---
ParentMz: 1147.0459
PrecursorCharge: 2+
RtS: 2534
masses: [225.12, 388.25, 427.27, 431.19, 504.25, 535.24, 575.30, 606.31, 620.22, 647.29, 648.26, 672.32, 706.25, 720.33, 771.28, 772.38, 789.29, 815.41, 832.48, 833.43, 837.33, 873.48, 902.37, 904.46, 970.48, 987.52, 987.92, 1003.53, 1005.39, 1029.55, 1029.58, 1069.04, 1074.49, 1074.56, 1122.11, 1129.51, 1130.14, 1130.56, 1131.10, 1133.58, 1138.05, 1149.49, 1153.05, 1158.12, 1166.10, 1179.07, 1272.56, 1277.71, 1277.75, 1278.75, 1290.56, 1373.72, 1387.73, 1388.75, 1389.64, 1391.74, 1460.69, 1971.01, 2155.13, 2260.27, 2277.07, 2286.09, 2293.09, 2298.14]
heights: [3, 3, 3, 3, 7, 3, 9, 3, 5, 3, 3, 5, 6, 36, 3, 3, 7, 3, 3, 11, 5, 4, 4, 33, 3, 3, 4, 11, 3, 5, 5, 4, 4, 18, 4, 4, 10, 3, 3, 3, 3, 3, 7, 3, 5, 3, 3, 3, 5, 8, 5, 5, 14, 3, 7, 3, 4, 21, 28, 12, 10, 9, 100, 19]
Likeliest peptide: NPIQM(ox)ATM(ox)ASIAAQNDAGSTLR (confidence 60%)
Ion assignments: b7 772.38 | y8-H2O 815.41 | y8 833.43 | b8-NH3 902.37 | prec-H2O^2+ 1138.05 | b14 1460.69 | prec 2293.09

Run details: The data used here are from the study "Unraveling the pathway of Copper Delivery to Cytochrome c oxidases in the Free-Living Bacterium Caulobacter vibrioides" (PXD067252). The specimen is from Caulobacter vibrioides NA1000. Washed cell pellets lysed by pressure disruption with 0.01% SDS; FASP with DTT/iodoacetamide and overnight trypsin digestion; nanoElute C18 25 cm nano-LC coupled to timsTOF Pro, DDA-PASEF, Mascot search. Conditions of this sample: strain: NA1000; material: whole cells. Cleaved with trypsin. Analysis was carried out on timsTOF Pro.